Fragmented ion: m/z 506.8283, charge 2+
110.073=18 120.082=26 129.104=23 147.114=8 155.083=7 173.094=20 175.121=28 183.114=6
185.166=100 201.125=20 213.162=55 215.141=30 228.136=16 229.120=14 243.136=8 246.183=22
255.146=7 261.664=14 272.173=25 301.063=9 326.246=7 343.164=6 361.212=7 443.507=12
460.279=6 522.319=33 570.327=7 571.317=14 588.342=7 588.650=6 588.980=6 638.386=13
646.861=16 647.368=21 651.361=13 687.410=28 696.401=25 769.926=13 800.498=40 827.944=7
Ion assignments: y1 +K = 147.11, y2 +V = 246.18, y3 +D = 361.21, y4 +V = 460.28, y5 +Q = 588.34, y6 +V = 687.41, y7 +L = 800.50, b2 +VL = 213.16, b3 +L = 326.25, y1-H2O = 129.10, y5-H2O = 570.33, y5-NH3 = 571.32, a2 = 185.17, internal VQ = 228.14, internal QVD = 343.16
Possible identities:
1) VLLVQVDVK, high
Formula: C47H85N11O13
Mass error: +9.1 ppm
Intensity explained: 46%
Order not shown by the fragments: V1-L2

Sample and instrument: The sample analysed here came from Homo sapiens. Cleaved with trypsin. Fragmentation mode: HCD.